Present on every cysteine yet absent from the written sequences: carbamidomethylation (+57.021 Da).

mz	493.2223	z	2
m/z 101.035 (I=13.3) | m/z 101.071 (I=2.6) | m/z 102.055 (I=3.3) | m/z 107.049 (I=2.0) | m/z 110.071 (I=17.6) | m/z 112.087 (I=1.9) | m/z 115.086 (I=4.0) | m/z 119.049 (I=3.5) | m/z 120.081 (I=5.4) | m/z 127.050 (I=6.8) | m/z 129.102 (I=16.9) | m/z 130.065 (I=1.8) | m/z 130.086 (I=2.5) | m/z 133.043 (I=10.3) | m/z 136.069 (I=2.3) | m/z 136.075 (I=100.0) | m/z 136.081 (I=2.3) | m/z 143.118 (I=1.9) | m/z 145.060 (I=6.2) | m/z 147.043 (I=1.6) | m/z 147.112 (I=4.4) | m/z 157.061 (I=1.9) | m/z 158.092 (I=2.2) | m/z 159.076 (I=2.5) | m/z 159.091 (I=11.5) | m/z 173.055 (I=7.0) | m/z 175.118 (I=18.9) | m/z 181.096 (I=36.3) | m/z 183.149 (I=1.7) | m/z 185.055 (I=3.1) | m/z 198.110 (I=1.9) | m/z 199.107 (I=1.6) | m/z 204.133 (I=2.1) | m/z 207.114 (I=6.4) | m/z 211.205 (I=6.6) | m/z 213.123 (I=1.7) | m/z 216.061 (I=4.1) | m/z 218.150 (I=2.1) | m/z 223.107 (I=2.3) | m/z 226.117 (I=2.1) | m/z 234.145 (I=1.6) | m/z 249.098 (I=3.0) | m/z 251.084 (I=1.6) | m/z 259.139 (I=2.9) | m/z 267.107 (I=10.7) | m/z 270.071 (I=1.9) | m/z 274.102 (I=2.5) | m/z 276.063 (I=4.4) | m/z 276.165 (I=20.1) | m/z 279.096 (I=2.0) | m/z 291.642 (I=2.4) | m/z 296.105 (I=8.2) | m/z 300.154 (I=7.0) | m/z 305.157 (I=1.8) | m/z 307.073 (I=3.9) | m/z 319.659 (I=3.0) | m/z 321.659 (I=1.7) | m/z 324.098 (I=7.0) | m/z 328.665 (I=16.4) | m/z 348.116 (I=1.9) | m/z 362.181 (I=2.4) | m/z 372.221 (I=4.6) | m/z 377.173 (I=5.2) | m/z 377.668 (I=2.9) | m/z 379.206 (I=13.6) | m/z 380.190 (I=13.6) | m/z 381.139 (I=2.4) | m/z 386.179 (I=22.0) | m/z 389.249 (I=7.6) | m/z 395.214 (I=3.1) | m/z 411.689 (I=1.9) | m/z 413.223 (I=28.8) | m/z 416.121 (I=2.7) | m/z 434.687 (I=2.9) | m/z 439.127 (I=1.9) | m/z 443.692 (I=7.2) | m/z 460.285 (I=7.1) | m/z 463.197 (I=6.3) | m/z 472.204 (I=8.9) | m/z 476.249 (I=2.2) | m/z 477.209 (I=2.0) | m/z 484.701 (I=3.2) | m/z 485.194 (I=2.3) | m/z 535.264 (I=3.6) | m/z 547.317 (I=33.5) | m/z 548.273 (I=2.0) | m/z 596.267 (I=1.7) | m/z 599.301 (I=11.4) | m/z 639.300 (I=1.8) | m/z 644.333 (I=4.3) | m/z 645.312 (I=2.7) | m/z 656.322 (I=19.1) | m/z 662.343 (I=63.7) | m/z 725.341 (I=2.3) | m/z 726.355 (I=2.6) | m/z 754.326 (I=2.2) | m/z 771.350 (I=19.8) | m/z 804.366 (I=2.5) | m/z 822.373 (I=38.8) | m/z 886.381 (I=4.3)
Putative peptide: YCDSALTR
Assignment confidence: 99%
Precursor error: -3.5 ppm; Matched intensity: 44%; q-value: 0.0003; Protein match: Papilin-like (LOC116304790, A0A6P8IU41); Measured neutral mass: 984.430 Da; Order not fixed by the main ion series: none
Assignments:
| m/z | ion |
|---|---|
| 175.118 | y1 |
| 276.165 | y2 |
| 389.249 | y3 |
| 460.285 | y4 |
| 547.317 | y5 |
| 662.343 | y6 |
| 822.373 | y7 |
| 411.689 | y7^2 |
| 324.098 | b2 |
| 439.127 | b3 |
| 158.092 | y1-17 |
| 259.139 | y2-17 |
| 372.221 | y3-17 |
| 644.333 | y6-18 |
| 645.312 | y6-17 |
| 804.366 | y7-18 |
| 296.105 | a2 |
| 159.076 | internal SA |
| 274.102 | internal DSA |
| 276.063 | internal CD |
| 112.087 | imm R-17 |
| 133.043 | imm C(cam) |
| 136.075 | imm Y |

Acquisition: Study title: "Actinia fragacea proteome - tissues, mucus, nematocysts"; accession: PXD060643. The sample originates from Actinia fragacea. The peptides come from proteins digested with trypsin. MS/MS on Q Exactive HF, fragmentation by HCD.